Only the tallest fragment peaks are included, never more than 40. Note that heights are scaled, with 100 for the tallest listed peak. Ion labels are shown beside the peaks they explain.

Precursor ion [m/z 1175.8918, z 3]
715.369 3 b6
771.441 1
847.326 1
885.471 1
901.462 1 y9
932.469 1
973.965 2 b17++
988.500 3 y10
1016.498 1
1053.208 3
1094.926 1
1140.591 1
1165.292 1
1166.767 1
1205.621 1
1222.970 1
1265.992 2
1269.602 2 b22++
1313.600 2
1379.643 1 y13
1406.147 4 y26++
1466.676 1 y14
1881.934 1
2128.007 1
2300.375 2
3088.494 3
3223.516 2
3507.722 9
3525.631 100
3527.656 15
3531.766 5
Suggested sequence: ESKEQLPPM[Oxidation]SEDFLLDALSEDFSGPQNASSLK
Estimated confidence: 60%
Other contenders: something unlisted, 40%

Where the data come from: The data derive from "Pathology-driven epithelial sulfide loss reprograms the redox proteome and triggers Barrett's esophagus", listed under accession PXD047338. Sample origin: Homo sapiens. Enzymatic digestion was performed using trypsin. Measurements were performed with timsTOF Pro 2 as the instrument.